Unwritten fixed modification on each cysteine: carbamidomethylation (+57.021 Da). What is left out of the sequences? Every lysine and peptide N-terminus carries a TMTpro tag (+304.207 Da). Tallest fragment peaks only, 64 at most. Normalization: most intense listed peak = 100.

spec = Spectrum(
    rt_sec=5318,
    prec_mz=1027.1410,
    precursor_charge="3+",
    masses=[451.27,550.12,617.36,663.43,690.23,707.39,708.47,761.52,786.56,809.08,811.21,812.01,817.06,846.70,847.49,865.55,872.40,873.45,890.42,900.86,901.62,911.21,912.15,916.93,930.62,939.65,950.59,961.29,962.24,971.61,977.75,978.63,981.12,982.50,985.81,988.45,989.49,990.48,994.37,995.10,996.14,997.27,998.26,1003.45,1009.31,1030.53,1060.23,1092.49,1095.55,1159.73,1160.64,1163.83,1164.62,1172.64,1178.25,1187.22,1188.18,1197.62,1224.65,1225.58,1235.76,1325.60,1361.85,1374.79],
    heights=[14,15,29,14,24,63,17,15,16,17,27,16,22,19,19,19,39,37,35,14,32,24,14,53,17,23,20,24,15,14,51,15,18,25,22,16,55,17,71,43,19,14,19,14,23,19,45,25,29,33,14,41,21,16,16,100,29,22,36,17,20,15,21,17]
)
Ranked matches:
- GFSQEELETCM[Oxidation]INQAPGCPDYSIL [90%]
PTMs: oxidation on M11
Elemental formula: C125[13C]7H204N30[15N]2O46S3
Error: +2.2 ppm
Share of listed intensity explained: 29%
Backbone bonds with an ion: 9 of 23
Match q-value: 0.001
Protein's organism: Homo sapiens
Neutral mass: 3078.401 Da
Cleavage: one end was not made by the enzyme
Residues the ladder does not order: G1-E6, C10-N13, A15-C18, D20-Y21, S22-L24
Explained peaks: 707.39 y6+ | 708.47 y6+ iso1 | 930.62 b13++ | 982.50 b6+ | 994.37 b14++ | 1003.45 y9-H2O+ | 1092.49 y10+ | 1095.55 b7+ | 1178.25 b18-H2O++ | 1187.22 b18++ | 1224.65 b8+ | 1225.58 b8+ iso1 | 1235.76 b19++ | 1325.60 b9+ | 1374.79 b21++

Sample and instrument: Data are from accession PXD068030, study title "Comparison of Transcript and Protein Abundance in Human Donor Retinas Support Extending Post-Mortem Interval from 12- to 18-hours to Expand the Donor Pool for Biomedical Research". Organism of origin: Homo sapiens. Recorded for this sample: material: retina (macular punch inferior to fovea); mixed in multiplex: post-mortem interval 12 h and 18 h, 7 donors; fraction: high pH fraction 20% acetonitrile. Enzyme: trypsin. The instrument in this experiment was Orbitrap Eclipse; ions were fragmented by CID. The fragment scans are low resolution (about ±0.5 m/z).